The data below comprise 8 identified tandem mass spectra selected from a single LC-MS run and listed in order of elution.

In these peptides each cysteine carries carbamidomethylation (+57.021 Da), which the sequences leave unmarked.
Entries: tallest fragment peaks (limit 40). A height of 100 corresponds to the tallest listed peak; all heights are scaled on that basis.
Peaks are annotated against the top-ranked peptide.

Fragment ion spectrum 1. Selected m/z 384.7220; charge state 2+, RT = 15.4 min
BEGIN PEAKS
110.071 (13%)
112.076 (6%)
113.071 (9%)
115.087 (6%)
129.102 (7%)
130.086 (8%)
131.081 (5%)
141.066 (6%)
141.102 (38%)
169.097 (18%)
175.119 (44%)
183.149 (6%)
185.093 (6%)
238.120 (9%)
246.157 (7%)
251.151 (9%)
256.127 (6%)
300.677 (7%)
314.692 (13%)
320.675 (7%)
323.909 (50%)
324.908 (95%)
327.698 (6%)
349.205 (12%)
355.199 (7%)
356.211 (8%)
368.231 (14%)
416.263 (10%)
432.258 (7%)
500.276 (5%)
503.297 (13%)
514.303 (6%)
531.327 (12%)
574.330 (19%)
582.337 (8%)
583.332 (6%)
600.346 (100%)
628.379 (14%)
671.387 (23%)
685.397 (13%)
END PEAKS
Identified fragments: y1 175.119; y2 246.157; y4 416.263; y5 503.297; y6 600.346; y6^2 300.677; y7^2 349.205; b2 169.097; y6-H2O 582.337; a2 141.102; internal-PSA-H2O 238.120; internal-PSA 256.127; internal-PSAV 355.199
Best hit: APPSAVAR
Match confidence: very strong, 99%
Elemental formula: C33H57N11O10
Mass error: +0.6 ppm
Order not shown by the fragments: A5-V6

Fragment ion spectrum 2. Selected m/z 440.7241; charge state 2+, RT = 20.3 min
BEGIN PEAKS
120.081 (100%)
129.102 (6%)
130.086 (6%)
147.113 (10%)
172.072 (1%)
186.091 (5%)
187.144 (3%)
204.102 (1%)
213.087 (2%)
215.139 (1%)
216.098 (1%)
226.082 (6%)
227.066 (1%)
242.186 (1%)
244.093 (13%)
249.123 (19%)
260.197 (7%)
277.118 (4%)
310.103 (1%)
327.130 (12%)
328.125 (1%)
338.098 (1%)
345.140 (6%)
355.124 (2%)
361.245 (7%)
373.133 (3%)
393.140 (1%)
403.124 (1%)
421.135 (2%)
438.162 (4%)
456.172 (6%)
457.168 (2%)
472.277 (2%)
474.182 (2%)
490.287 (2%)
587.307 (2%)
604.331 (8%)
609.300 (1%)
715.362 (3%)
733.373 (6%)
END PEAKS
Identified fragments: y1 147.113; y2 260.197; y3 361.245; y4 490.287; y5 604.331; y6 733.373; b2 277.118; y1-H2O 129.102; y1-NH3 130.086; y2-H2O 242.186; y4-H2O 472.277; y5-NH3 587.307; y6-H2O 715.362; a2 249.123; internal-TI-CO 187.144; internal-TI 215.139; internal-EN-CO 216.098; internal-EN-H2O 226.082; internal-EN 244.093; internal-NET-H2O 327.130; internal-NET 345.140; internal-ENE-H2O 355.124; internal-ENE 373.133; internal-ENET 474.182; imm(F) 120.081
Best hit: FENETIK
Match confidence: very strong, 99%
Elemental formula: C39H61N9O14
Mass error: -0.2 ppm
Order not shown by the fragments: none

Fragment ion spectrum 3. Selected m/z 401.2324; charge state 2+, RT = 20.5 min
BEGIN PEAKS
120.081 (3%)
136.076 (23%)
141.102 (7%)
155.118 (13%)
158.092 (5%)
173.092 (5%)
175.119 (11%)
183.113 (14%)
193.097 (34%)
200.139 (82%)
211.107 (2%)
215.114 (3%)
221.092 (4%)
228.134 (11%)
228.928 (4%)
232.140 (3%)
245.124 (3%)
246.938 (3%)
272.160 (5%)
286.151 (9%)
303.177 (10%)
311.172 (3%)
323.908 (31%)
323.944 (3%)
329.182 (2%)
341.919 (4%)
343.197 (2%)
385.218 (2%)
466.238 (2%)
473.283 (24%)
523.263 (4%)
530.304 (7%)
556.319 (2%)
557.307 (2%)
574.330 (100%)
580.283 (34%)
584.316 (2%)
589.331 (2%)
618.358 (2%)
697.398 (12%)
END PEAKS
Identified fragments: y1 175.119; y2 232.140; y3 303.177; y5 473.283; y6 574.330; b2 228.134; b3 329.182; y1-NH3 158.092; y2-NH3 215.114; y3-NH3 286.151; y4-NH3 385.218; y6-H2O 556.319; y6-NH3 557.307; b2-NH3 211.107; b3-H2O 311.172; a2 200.139; internal-TA 173.092; internal-TAV 272.160; internal-TAVA 343.197
Best hit: NITAVAGR
Match confidence: very strong, 99%
Elemental formula: C33H60N12O11
Mass error: -0.3 ppm
Order not shown by the fragments: N1-I2, A4-V5

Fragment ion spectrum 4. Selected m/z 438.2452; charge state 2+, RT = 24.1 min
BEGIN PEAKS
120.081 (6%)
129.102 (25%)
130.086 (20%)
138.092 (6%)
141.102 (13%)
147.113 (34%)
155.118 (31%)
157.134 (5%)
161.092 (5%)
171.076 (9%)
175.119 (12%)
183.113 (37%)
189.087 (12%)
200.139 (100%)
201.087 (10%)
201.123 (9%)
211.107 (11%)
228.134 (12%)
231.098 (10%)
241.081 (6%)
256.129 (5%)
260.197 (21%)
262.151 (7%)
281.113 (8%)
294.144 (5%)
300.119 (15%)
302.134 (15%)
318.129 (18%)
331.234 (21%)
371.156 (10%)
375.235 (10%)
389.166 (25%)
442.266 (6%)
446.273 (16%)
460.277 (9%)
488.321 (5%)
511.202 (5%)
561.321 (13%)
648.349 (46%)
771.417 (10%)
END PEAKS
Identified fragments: y1 147.113; y2 260.197; y3 331.234; y4 460.277; y5 561.321; b2 228.134; y1-H2O 129.102; y1-NH3 130.086; y4-H2O 442.266; b2-NH3 211.107; a2 200.139; internal-ST-CO 161.092; internal-ST-H2O 171.076; internal-LS-H2O 183.113; internal-ST 189.087; internal-EA 201.087; internal-LS 201.123; internal-TE 231.098; internal-STE-H2O 300.119; internal-TEA 302.134; internal-STE 318.129; internal-STEA 389.166
Best hit: NLSTEALK
Match confidence: very strong, 99%
Elemental formula: C37H66N10O14
Mass error: -0.2 ppm
Order not shown by the fragments: N1-L2

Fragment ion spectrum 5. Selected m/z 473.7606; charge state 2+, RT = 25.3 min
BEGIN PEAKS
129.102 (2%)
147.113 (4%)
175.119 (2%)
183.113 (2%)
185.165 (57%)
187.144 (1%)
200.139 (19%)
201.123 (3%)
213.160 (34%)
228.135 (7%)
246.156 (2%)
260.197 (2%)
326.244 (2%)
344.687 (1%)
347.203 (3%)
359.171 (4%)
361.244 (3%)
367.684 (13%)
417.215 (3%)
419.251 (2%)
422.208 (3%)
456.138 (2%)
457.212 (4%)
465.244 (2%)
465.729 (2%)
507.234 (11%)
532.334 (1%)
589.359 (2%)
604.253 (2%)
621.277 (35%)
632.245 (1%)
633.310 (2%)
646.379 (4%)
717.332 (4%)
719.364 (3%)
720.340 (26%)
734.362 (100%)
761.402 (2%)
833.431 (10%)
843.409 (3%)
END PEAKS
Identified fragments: y1 175.119; y2 246.156; y3 347.203; y4 507.234; y5 621.277; y6 734.362; y6^2 367.684; y7 833.431; y7^2 417.215; b2 213.160; b3 326.244; y5-NH3 604.253; y6-NH3 717.332; y6-NH3^2 359.171; a2 185.165; p-NH3^2 465.244; internal-LN-CO 200.139; internal-LN 228.135
Best hit: LVLNCTAR
Match confidence: very strong, 99%
Elemental formula: C39H71N13O12S
Mass error: +0.1 ppm
Order not shown by the fragments: none

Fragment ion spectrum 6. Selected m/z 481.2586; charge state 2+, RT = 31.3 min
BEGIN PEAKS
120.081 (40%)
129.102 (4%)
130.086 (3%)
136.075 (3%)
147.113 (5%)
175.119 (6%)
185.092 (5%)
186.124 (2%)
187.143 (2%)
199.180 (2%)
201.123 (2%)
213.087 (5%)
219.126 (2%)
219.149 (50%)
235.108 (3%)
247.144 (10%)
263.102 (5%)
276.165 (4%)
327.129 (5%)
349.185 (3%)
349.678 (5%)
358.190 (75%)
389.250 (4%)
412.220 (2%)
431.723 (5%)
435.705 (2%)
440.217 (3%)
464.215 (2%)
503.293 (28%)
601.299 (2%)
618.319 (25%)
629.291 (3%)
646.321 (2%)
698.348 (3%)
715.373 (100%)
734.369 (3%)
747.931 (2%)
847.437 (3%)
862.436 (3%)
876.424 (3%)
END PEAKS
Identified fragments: y1 175.119; y2 276.165; y3 389.250; y4 503.293; y5 618.319; y6 715.373; y6^2 358.190; y7 862.436; y7^2 431.723; b2 247.144; y5-NH3 601.299; y6-NH3 698.348; y6-H2O^2 349.185; y6-NH3^2 349.678; a2 219.149; internal-PD-CO 185.092; internal-PD 213.087; internal-PDN 327.129; internal-PDNI 440.217; imm(F) 120.081
Best hit: VFPDNITR
Match confidence: very strong, 99%
Elemental formula: C43H68N12O13
Mass error: -0.2 ppm
Order not shown by the fragments: none

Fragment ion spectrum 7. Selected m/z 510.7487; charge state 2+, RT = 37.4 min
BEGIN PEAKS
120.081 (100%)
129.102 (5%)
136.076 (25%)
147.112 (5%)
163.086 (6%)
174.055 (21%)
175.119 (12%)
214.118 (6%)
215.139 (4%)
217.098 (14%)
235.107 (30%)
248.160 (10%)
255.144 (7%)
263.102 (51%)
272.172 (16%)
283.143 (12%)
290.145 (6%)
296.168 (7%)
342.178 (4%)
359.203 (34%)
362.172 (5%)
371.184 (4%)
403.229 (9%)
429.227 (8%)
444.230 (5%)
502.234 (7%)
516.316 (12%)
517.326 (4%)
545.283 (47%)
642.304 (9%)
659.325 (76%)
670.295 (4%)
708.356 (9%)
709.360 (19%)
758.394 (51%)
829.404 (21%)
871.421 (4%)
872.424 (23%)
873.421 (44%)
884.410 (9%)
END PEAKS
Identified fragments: y1 175.119; y2 272.172; y3 359.203; y4 545.283; y5 659.325; y6 758.394; y7 873.421; b2 263.102; b3 362.172; y2-NH3 255.144; y3-NH3 342.178; y5-NH3 642.304; y6-NH3^2 371.184; a2 235.107; p-NH3^2 502.234; internal-VN 214.118; imm(F) 120.081
Best hit: FDVNWSPR
Match confidence: very strong, 99%
Elemental formula: C47H65N13O13
Mass error: +0.4 ppm
Order not shown by the fragments: none

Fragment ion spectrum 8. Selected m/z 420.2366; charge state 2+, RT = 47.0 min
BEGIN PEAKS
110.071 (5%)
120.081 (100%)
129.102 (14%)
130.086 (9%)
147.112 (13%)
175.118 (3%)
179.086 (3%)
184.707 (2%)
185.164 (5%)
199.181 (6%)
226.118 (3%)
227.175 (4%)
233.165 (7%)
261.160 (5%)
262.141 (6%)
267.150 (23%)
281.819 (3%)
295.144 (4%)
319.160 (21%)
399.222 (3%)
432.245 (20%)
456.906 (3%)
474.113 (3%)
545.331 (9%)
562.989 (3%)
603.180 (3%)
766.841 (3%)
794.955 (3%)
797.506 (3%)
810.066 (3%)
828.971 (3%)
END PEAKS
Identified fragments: y1 147.112; y2 262.141; y3 319.160; y4 432.245; y5 545.331; b2 295.144; y1-H2O 129.102; y1-NH3 130.086; a2 267.150; internal-LL-CO 199.181; internal-LL 227.175; internal-FL-CO 233.165; internal-FL 261.160; internal-LLGD 399.222; imm(F) 120.081
Best hit: FFLLGDK
Match confidence: very strong, 99%
Elemental formula: C42H62N8O10
Mass error: -0.3 ppm
Order not shown by the fragments: none

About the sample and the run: Conditions of this sample: run type: standard. How were the ions fragmented? By HCD. These are synthetic peptides, not a digest.